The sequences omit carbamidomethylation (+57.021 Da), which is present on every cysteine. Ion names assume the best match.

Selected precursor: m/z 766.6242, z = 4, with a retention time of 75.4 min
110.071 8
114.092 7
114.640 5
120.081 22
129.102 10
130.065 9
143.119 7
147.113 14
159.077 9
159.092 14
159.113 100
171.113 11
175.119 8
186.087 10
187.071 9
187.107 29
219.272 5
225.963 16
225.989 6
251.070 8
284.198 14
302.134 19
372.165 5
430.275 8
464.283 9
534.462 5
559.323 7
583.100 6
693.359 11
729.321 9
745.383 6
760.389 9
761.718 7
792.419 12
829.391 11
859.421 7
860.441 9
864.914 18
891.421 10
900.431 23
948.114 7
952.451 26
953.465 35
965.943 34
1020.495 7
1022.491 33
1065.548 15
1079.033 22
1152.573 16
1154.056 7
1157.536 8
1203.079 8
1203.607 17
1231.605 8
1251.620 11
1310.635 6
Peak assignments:
| m/z | ion |
|---|---|
| 175.119 | y1 |
| 430.275 | y4 |
| 760.389 | y7 |
| 891.421 | y8 |
| 1157.536 | y10 |
| 729.321 | y12(2+) |
| 829.391 | y14(2+) |
| 864.914 | y15(2+) |
| 900.431 | y16(2+) |
| 965.943 | y17(2+) |
| 1079.033 | y19(2+) |
| 1152.573 | y20(2+) |
| 1203.079 | y21(2+) |
| 1310.635 | y23(2+) |
| 187.107 | b2 |
| 302.134 | b3 |
| 1020.495 | b10 |
| 1022.491 | b19(2+) |
| 159.113 | a2 |
| 159.077 | AS internal |
| 186.087 | AN internal |
| 187.071 | DA internal |
| 110.071 | imm(H) |
| 120.081 | imm(F) |
Proposed peptides:
#1 SVDAANTTFLLMAASIYHHEMNTDAALR	0.99
Modified residues: none
Elemental formula: C132H207N37O43S2
Mass error: +2.8 ppm
Bonds covered: 18 of 27
Precursor neutral mass: 3062.468 Da
Order not shown by the fragments: S1-V2, N6-T7, S15-I16, Y17-H18, N22-D24, A25-L27

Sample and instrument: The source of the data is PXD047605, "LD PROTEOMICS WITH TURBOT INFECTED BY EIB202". Sample organism: Scophthalmus maximus. Sample conditions: material: liver lipid droplets; time: 48 hours post-injection; treatment: PBS injection (control). Protease for the digest: trypsin. Tandem mass spectra were obtained on Q Exactive HF by means of HCD fragmentation.